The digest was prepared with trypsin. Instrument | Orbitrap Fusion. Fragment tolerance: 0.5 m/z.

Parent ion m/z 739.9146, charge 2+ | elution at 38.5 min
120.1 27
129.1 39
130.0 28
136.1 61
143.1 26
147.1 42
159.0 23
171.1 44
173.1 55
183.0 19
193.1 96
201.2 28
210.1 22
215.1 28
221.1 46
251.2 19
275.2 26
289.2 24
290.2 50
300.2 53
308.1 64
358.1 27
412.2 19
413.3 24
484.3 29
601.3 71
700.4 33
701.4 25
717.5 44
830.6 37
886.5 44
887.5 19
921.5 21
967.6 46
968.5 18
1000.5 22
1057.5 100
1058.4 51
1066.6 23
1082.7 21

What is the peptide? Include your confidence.
- GIEIVHLVDLDGAK	firm

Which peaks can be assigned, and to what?
147.1 -> y_1+; 275.2 -> y_3+; 717.5 -> y_7+; 830.6 -> y_8+; 967.6 -> y_9+; 1066.6 -> y_10+; 171.1 -> b_2+; 300.2 -> b_3+; 413.3 -> b_4+; 129.1 -> y_1-H2O+; 201.2 -> y_2-NH3+; 143.1 -> a_2+; 484.3 -> y_9++ or a_5+; 968.5 -> y_9+ iso1

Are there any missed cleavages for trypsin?
Zero missed sites.

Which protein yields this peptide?
1-(5-phosphoribosyl)-5-[(5-phosphoribosylamino)methylideneamino] imidazole-4-carboxamide isomerase (hisA, P57205), residues 42 to 55.